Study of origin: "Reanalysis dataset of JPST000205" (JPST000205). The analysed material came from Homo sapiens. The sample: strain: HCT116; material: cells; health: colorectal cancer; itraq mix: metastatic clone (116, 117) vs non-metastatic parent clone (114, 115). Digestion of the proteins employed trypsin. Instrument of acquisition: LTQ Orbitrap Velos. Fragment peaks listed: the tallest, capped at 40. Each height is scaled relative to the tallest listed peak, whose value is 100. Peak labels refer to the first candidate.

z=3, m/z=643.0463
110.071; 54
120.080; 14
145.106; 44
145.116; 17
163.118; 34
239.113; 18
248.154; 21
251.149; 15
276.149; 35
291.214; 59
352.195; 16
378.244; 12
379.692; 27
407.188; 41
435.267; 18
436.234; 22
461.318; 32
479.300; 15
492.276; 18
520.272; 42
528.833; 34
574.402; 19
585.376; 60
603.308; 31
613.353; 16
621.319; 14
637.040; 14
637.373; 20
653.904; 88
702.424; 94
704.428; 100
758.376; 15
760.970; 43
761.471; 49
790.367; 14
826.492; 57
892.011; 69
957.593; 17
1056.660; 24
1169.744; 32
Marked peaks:
704.428  y12++
702.424  y6
653.904  y11++
585.376  y10++
291.214  y1
826.492  y14++
110.071  imm H
761.471  y13++ iso1
760.970  y13++
520.272  b3
407.188  b2
276.149  b1
528.833  y9++
1169.744  y10
603.308  b4-H2O
379.692  b5++
1056.660  y9
436.234  b6++
248.154  a1
637.373  precursor-NH3+++
435.267  y3
492.276  a3
239.113  int(TH)
957.593  y8
352.195  int(LTH)
613.353  b9++
251.149  int(HL)
758.376  b5
479.300  y8++
621.319  b4
637.040  precursor-H2O+++
378.244  y2
Possible peptides:
#1 [+144.1021]-MMLTHLVVRPGLGSK[+144.1021] (prob. 0.99)
Monoisotopic mass: 1926.1151 Da
Error: +1.0 ppm
Explained intensity: 82%
Cleavages seen: 11 of 14
Observed mass: 1926.117 Da